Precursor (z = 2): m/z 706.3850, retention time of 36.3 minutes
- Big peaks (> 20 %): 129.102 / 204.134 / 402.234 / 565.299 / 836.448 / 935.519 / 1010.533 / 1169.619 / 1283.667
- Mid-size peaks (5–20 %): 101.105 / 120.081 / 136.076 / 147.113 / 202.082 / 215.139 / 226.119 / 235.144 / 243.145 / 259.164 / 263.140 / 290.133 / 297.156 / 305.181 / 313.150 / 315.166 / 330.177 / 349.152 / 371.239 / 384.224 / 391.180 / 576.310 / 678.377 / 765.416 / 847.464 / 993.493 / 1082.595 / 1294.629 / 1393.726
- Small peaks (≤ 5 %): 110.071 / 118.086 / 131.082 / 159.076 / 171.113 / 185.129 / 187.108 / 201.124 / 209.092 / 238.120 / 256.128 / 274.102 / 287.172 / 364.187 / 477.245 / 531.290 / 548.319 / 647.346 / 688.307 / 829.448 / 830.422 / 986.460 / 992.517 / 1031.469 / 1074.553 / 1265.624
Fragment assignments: y1 147.113, y2 204.134, y3 305.181, y4 402.234, y5 565.299, y6 678.377, y7 765.416, y8 836.448, y9 935.519, y10 1082.595, y11 1169.619, y12 1283.667, b2 243.145, b3 330.177, b4 477.245, b5 576.310, b6 647.346, b8 847.464, b9 1010.533, y1-H2O 129.102, y2-NH3 187.108, y3-H2O 287.172, y4-H2O 384.224, b2-NH3 226.119, b3-NH3 313.150, b8-H2O 829.448, b9-H2O 992.517, b9-NH3 993.493, a1 101.105, a5 548.319, int. AS-CO 131.082, int. AS 159.076, int. VA 171.113, int. SL 201.124, int. NS 202.082, int. PTG-H2O 238.120, int. PTG 256.128, int. NSF 349.152, int. SLY 364.187, immonium F 120.081, immonium Y 136.076
Interpretation: KNSFVASLYPTGK [confident]
PTMs: none | Calculated monoisotopic mass: 1410.7507 Da | Matched intensity: 81% | Bond coverage: 12 of 12 | Protein: Oxysterol-binding protein (SMACR_04218, A0A8S8ZQZ7) | Protein positions: 236-248 | Species: Sordaria macrospora | Neutral mass: 1410.755 Da | Residues whose order the peaks leave open: none

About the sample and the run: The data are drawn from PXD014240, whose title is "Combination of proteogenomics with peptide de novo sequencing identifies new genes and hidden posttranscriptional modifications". The specimen is from Sordaria macrospora. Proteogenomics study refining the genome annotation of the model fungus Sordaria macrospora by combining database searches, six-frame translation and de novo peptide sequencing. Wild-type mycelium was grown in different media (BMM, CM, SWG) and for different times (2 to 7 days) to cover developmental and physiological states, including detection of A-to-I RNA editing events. Recorded for this sample: strain: R19027 (wild type); genotype: wild type; genome: PRJNA391581; material: mycelium; time: 7 days; medium: BMM liquid medium; method: trypsin digestion, pH 8. Cleaved with trypsin.